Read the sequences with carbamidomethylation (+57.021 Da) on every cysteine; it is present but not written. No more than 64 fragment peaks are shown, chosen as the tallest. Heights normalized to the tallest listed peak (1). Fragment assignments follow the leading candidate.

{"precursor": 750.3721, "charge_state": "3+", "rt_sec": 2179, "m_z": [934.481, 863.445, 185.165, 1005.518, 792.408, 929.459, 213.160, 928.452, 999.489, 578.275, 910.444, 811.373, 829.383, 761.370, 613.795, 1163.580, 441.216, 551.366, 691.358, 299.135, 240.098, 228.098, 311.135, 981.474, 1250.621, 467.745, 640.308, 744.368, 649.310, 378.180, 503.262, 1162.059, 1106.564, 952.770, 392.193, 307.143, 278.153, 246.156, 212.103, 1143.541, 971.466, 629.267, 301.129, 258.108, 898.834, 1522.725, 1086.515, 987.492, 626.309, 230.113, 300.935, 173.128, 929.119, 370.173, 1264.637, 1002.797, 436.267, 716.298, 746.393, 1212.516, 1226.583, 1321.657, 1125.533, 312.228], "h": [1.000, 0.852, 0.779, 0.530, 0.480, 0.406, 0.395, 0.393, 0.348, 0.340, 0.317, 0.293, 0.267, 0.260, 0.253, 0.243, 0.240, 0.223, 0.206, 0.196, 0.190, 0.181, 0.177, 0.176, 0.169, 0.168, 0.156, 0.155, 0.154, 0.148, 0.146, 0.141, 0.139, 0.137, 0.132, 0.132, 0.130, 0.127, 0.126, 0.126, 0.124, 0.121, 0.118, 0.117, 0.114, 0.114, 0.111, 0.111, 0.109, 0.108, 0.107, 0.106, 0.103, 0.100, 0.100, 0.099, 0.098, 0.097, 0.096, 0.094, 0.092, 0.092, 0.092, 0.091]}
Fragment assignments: 278.153: y2; 441.216: y3; 578.275: y4; 691.358: y5; 792.408: y6; 863.445: y7; 934.481: y8; 467.745: y8^2+; 1005.518: y9; 503.262: y9^2+; 1106.564: y10; 1163.580: y11; 1250.621: y12; 1321.657: y13; 258.108: b2; 629.267: b5; 716.298: b6; 829.383: b7; 928.452: b8; 999.489: b9; 1086.515: b10; 1143.541: b11; 240.098: b2-18; 311.135: b3-18; 811.373: b7-18; 910.444: b8-18; 981.474: b9-18; 1125.533: b11-18; 1226.583: b12-18; 613.795: b12-18^2+; 649.310: b13-18^2+; 230.113: a2; 744.368: precursor-18^3+; 185.165: internal IV-28; 213.160: internal IV; 301.129: internal YH; 929.459: b8 isotope
Plausible peptides: {"EQAYHSIVASGTAAATLHYMK": 0.99}
Mods: none
Elemental formula: C99H153N27O31S
Theoretical neutral mass: 2248.0947 Da
Matched intensity: 74%
Bonds covered: 16 of 20
Measured neutral mass: 2248.094 Da
Residues whose order the peaks leave open: E1-Q2, A3-H5, M20-K21

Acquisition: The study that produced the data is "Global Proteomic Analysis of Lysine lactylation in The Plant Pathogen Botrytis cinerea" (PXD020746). The sample: organism: Botrytis cinerea; strain: B05.10; material: mycelium; genotype: wild type; medium: YEPD; extract: anti-lactyllysine enriched tryptic peptides. Peptides were produced with trypsin as the protease. The fragmentation method was HCD, and the measurements were made on Q Exactive HF.